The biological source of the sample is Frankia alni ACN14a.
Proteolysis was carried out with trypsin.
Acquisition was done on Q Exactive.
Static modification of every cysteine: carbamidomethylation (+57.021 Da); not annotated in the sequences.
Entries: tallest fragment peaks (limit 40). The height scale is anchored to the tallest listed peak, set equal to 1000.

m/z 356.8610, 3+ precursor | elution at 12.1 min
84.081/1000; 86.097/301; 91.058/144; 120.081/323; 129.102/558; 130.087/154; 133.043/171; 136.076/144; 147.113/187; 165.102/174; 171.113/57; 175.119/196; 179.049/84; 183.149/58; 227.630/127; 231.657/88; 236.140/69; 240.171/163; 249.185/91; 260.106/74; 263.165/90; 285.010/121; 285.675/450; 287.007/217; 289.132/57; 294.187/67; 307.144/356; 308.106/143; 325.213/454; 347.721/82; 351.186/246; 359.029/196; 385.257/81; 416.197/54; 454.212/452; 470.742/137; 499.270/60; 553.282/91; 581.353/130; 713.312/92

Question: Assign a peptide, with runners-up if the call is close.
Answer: KKVCVFCK
Match confidence: 99%

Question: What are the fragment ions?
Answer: immonium K-NH3 = 84.081; b2^2 = 129.102; y3 = 454.212; y2 = 307.144; immonium F = 120.081; p-NH3^3 = 351.186; y1 = 147.113; immonium C(cam) = 133.043; b2-NH3 = 240.171; y1-NH3 = 130.087; y7^2 = 470.742; y5 = 713.312; y4 = 553.282; b4-NH3 = 499.270; y2-H2O = 289.132

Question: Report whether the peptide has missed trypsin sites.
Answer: Missed cleavages: 2; C-terminal to K1 and K2.

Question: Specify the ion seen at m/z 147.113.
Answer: m/z 147.113 is identified as y1, representing the last residue (K), charge 1+.